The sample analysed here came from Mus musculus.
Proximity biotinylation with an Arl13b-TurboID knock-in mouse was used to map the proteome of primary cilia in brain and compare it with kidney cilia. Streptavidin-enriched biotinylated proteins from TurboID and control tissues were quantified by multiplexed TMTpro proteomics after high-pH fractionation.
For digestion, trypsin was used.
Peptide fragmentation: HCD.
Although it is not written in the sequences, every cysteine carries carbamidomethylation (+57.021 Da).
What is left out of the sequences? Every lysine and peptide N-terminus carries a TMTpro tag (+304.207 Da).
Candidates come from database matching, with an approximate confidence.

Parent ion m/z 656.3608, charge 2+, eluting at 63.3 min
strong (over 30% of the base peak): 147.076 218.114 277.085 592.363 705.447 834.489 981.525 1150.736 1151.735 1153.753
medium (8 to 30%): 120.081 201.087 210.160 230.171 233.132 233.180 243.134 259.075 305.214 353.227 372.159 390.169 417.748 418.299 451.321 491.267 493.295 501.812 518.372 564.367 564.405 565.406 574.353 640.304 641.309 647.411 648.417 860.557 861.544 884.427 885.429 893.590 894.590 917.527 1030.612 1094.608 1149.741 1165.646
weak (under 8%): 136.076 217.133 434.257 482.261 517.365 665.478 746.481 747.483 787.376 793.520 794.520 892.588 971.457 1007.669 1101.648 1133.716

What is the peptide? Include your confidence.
{"TSVLEM(ox)IAQ": "99%"}

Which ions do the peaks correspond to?
147.076 [y1], 201.087 [y2-NH3], 218.114 [y2], 243.134 [int. LE], 259.075 [int. EM(ox)-H2O], 277.085 [int. EM(ox)], 305.214 [whole tag], 372.159 [int. LEM(ox)-H2O], 390.169 [int. LEM(ox)], 493.295 [b2], 564.367 [a3], 574.353 [b3-H2O], 592.363 [b3], 705.447 [b4], 834.489 [b5], 917.527 [b6-CH4SO], 981.525 [b6], 1030.612 [b7-CH4SO], 1094.608 [b7], 1101.648 [b8-CH4SO], 1165.646 [b8]

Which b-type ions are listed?
b2, b3, b4, b5, b6, b7 and b8.

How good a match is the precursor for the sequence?
The computed m/z is 656.3611; the error is therefore -0.5 ppm.